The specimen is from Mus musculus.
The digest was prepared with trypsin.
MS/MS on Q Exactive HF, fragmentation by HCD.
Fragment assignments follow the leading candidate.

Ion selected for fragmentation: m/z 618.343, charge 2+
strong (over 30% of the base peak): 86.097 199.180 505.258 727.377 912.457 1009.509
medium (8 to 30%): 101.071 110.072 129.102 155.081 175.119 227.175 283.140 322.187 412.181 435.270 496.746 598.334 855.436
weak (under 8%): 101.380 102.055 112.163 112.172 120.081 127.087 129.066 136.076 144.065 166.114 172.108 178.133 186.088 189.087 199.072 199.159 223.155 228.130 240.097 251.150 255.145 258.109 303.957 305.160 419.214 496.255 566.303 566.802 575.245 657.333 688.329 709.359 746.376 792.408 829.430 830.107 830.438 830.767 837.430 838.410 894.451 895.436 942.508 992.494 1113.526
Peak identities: 86.097 (imm L/I), 101.071 (imm Q), 102.055 (imm E), 120.081 (imm F), 127.087 (internal-PG-CO), 136.076 (imm Y), 155.081 (internal-PG), 175.119 (y1), 186.088 (internal-GQ), 199.180 (a2), 227.175 (b2), 240.097 (internal-QE-H2O), 258.109 (internal-QE), 283.140 (internal-PGQ), 305.160 (y2-NH3), 322.187 (y2), 412.181 (internal-PGQE), 419.214 (y6-H2O 2+), 435.270 (y3), 496.255 (y8-H2O 2+), 496.746 (y8-NH3 2+), 505.258 (y8 2+), 575.245 (internal-PGQEY), 598.334 (y4), 688.329 (internal-PGQEYI), 709.359 (y5-H2O), 727.377 (y5), 837.430 (y6-H2O), 838.410 (y6-NH3), 855.436 (y6), 894.451 (y7-H2O), 895.436 (y7-NH3), 912.457 (y7), 1009.509 (y8)
Matches:
#1 LIPGQEYIFR	very strong, 99%
PTMs: none
Calculated monoisotopic mass: 1234.6710 Da
Cleavages seen: 8 of 9
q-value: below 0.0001
Species: Mus musculus